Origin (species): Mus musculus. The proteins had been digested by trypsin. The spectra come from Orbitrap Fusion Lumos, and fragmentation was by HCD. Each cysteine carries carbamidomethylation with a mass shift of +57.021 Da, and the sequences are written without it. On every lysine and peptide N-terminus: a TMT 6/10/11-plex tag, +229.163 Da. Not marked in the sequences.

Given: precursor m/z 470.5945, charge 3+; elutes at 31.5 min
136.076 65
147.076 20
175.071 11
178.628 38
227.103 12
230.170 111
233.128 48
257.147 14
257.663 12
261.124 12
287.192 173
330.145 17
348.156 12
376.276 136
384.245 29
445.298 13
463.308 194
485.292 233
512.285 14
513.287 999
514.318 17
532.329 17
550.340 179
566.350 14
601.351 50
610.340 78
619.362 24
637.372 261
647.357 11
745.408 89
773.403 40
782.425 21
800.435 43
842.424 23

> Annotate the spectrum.
* 376.28 = y1
* 463.31 = y2
* 550.34 = y3
* 637.37 = y4
* 800.44 = y5
* 287.19 = b1
* 384.25 = b2
* 513.29 = b3
* 610.34 = b4
* 773.40 = b5
* 445.30 = y2-H2O
* 532.33 = y3-H2O
* 619.36 = y4-H2O
* 782.43 = y5-H2O
* 842.42 = b6-H2O
* 485.29 = a3
* 745.41 = a5
* 147.08 = int SS-CO
* 175.07 = int SS
* 227.10 = int PE
* 233.13 = int PY-CO
* 261.12 = int PY
* 330.15 = int PYS-H2O
* 348.16 = int PYS
* 136.08 = Imm-Y
* 230.17 = cleaved tag

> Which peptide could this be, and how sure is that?
  GPEPYSSSK | 99%

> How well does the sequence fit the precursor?
Calculated m/z 470.5941 implies an error of +0.9 ppm.

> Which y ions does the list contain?
y1, y2, y3, y4 and y5.

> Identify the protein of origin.
3-keto-steroid reductase/17-beta-hydroxysteroid dehydrogenase 7 (Hsd17b7, O88736), residues 189 to 197.

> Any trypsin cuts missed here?
Missed cleavages: none.